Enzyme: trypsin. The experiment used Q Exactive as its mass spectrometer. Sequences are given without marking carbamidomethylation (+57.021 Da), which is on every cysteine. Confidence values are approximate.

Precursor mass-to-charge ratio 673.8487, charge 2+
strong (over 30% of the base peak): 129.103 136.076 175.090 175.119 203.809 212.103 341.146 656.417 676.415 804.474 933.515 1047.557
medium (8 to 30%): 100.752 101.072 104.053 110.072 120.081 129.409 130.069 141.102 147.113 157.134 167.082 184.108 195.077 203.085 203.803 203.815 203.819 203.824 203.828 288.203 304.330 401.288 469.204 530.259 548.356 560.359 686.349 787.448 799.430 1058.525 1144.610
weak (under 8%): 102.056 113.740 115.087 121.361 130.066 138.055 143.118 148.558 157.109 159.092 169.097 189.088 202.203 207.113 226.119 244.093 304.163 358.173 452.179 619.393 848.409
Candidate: MAPNEQGAFLIR (0.99)
Chemical formula: C59H95N17O17S | Calculated monoisotopic mass: 1345.6813 Da | Precursor mass error: +1.2 ppm | Matched intensity: 45% | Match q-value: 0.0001 | Residues whose order the peaks leave open: M1-A2
Explained peaks: 676.415 y6, 175.119 y1, 804.474 y7, 933.515 y8, 341.146 int. PNE, 175.090 a2, 1047.557 y9, 120.081 imm F, 1144.610 y10, 548.356 y4, 104.053 imm M, 101.072 imm Q, 401.288 y3, 469.204 int. PNEQ, 288.203 y2, 787.448 y7-NH3, 203.085 b2, 102.056 imm E, 157.109 y1-H2O, 619.393 y5